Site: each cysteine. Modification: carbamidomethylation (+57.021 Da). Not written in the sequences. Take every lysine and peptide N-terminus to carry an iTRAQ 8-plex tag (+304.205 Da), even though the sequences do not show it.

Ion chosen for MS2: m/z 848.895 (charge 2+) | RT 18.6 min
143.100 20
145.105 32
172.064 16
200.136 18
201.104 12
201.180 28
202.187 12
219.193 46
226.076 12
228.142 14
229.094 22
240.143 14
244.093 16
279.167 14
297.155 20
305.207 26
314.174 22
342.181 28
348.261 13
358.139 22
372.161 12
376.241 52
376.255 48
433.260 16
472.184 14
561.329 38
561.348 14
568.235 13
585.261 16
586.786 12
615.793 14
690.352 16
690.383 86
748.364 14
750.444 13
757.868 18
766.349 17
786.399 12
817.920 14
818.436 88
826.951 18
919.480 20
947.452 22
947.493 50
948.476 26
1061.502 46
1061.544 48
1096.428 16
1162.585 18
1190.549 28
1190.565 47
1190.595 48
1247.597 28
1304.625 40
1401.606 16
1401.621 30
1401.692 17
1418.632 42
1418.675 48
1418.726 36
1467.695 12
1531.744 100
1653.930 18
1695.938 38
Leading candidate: AGQEQENEGGNIF
Probability correct: 99%
PTMs: only the fixed ones
Bonds covered: 11 of 12
Observed mass: 1695.775 Da
Specificity: one end was not made by the enzyme
Residues the ladder does not order: G2-Q3
Ions assigned: 279.167: y2 | 376.255: b1 | 561.329: b3 | 690.383: b4 | 818.436: b5 | 947.493: b6 | 1061.502: b7 | 1190.565: b8 | 1247.597: b9 | 1304.625: b10 | 1418.632: b11 | 1531.744: b12 | 1401.621: b11-NH3 | 348.261: a1 | 919.480: a6 | 229.094: internal GGN | 244.093: internal EGG | 342.181: internal GGNI | 358.139: internal NEGG

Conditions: The biological material was derived from Arachis hypogaea. Recorded for this sample: run type: fraction series; material: shell; extract: high-pH reversed-phase peptide fraction; itraq channels: mixed treatment conditions. The digestion used trypsin. Run on TripleTOF 5600.